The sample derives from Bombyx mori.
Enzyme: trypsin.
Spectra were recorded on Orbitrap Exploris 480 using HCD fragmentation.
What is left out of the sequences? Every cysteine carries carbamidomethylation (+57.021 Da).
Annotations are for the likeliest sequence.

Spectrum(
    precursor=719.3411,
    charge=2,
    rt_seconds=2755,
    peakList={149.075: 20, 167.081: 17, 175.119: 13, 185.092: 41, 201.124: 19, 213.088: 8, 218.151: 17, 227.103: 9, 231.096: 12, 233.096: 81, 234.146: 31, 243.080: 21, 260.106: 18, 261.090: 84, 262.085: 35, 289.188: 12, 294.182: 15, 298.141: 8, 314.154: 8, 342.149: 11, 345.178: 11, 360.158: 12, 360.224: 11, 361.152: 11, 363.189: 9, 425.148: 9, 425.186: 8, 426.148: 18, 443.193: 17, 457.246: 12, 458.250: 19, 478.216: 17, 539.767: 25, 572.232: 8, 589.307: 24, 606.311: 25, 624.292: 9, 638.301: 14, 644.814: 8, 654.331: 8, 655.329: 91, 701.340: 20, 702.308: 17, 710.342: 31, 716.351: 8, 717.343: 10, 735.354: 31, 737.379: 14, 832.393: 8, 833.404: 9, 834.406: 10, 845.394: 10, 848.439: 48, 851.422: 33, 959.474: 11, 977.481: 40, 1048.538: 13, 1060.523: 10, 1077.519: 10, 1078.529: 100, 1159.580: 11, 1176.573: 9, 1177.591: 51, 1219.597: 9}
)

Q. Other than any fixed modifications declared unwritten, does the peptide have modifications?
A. No.

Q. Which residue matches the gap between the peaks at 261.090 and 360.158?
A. Between the peaks lies a gap of 99.068, matching valine (V), for which the residue mass is 99.068.

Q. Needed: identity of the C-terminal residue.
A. Lysine, i.e. K.

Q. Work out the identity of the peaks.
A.
y2+ +SK: 234.146
y3+ +E: 363.189
y4+ +D: 478.216
y5+ +K: 606.311
y6+ +E: 735.354
y7+ +L: 848.439
y8+ +E: 977.481
y9+ +T: 1078.529
y9++: 539.767
y10+ +V: 1177.591
y10++: 589.307
b2+ +EM: 261.090
b3+ +V: 360.158
y3-H2O+: 345.178
y6-H2O+: 717.343
y8-H2O+: 959.474
y9-H2O+: 1060.523
y10-H2O+: 1159.580
b2-H2O+: 243.080
b3-H2O+: 342.149
b4-H2O+: 443.193
a2+: 233.096
precursor-H2O++: 710.342
internal VT: 201.124

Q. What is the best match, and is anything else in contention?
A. EMVTELEKDESK
ID confidence: 99%

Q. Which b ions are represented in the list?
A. b2 and b3.

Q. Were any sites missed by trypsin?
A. Count: 1. Location: after K8.